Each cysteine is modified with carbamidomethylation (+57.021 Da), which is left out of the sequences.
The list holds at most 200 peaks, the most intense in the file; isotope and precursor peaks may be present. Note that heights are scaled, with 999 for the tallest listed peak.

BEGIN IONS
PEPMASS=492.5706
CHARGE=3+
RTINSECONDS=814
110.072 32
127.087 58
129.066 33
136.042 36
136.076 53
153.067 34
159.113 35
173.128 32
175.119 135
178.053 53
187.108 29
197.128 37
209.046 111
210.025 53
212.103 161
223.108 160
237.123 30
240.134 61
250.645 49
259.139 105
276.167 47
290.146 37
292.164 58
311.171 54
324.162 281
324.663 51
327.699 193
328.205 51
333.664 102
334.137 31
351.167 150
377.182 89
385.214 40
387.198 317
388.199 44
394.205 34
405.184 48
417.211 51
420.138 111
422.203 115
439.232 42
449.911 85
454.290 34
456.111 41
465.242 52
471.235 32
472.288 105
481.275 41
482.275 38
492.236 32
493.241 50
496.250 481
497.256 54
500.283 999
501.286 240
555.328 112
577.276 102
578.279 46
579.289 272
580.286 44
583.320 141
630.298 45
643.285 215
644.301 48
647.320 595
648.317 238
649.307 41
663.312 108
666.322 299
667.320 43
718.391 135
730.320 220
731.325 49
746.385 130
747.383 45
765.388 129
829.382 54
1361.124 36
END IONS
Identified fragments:
175.119 y1 +R
276.167 y2 +T
439.232 y3 +Y
496.250 y4 +G
643.285 y5 +M[Oxidation]
730.320 y6 +S
829.382 y7 +V
387.198 b3 +RTE
500.283 b4 +L
250.645 b4++
647.320 b5 +M[Oxidation]
324.162 b5++
746.385 b6 +V
417.211 b7++ +S
259.139 y2-NH3
422.203 y3-NH3
579.289 y5-CH4SO
666.322 y6-CH4SO
765.388 y7-CH4SO
583.320 b5-CH4SO
630.298 b5-NH3
472.288 a4
718.391 a6
471.235 prec-CH4SO+++
159.113 internal VS-CO
187.108 internal VS
136.076 imm Y
324.663 b5++ isotope
388.199 b3 isotope
497.256 y4 isotope
501.286 b4 isotope
648.317 b5 isotope
667.320 y6-CH4SO isotope
731.325 y6 isotope
747.383 b6 isotope
Best match: RTELM[Oxidation]VSM[Oxidation]GYTR
Estimated confidence: 0.99
Competing matches: none
Chemical formula: C60H102N18O21S2; Calculated monoisotopic mass: 1474.6908 Da; Share of listed intensity explained: 68%; From protein: Serine/threonine-protein kinase MARK2 (MARK2, Q7KZI7); Location: 328-339; Protein's organism: Homo sapiens

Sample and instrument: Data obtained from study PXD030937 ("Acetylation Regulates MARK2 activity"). Organism(s): Homo sapiens. Sample details: strain: 293A; material: immunopurified MARK2 gel band from transfected cells; genotype: MARK2-K82R (kinase inactive) overexpression. For digestion, trypsin was used. The mass spectrometer used was Q Exactive HF, with HCD as the fragmentation method.